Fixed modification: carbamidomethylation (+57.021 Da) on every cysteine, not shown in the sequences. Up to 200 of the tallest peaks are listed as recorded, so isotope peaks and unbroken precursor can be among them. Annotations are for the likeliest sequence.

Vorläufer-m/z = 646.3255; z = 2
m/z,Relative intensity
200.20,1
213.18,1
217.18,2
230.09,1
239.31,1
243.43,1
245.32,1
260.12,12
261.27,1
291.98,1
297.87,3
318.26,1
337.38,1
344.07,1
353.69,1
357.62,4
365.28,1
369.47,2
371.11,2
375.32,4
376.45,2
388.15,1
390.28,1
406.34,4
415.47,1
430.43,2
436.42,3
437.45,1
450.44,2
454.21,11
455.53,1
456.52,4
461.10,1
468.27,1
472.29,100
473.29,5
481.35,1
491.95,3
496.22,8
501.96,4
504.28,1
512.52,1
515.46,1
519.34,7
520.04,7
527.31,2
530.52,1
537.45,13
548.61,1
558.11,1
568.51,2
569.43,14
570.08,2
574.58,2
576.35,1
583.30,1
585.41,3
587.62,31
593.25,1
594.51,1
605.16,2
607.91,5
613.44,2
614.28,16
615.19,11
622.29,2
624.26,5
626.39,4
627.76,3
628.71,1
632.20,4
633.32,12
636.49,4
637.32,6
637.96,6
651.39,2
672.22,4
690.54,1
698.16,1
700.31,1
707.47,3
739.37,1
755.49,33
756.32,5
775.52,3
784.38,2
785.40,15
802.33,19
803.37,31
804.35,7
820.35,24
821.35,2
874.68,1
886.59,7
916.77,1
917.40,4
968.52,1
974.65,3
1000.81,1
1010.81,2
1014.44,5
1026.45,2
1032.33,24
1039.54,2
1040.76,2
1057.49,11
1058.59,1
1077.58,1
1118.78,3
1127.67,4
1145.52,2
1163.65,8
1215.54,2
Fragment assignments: 260.12 y2, 375.32 y3, 454.21 y4-H2O, 472.29 y4, 473.29 y4 isotope, 519.34 b5-H2O, 520.04 b5-NH3, 537.45 b5, 585.41 y5, 622.29 a6, 624.26 y6-H2O, 632.20 b6-H2O, 633.32 b6-NH3, 637.32 precursor-H2O^2, 707.47 b7, 755.49 y7, 756.32 y7 isotope, 802.33 b8-H2O, 803.37 b8-NH3, 804.35 b8-NH3 isotope, 820.35 b8, 821.35 b8 isotope, 886.59 y8, 917.40 b9, 1014.44 b10-H2O, 1032.33 b10, 1057.49 y10, 1058.59 y10 isotope, 1127.67 b11-H2O, 1145.52 b11
Candidate: SM(+15.99)GNMIGLPDLK
Assignment confidence: confident
Elemental formula: C54H94N14O18S2
Error: +4.1 ppm
Bonds covered: 8 of 11
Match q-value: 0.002
From protein: Glyoxal oxidase (M408DRAFT_247392, A0A0C2X3N1)
Neutral mass: 1290.636 Da
Order taken from the database: S1-M2, G3-N4, I6-G7

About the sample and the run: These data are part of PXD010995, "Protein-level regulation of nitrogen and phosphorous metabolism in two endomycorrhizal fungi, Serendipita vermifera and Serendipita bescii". This sample is of Serendipita vermifera MAFF 305830 origin. Recorded for this sample: method: 2D LC-MS/MS, LTQ Orbitrap. Peptides were produced with trypsin as the protease. Fragment masses are of low resolution, good to about 0.5 m/z.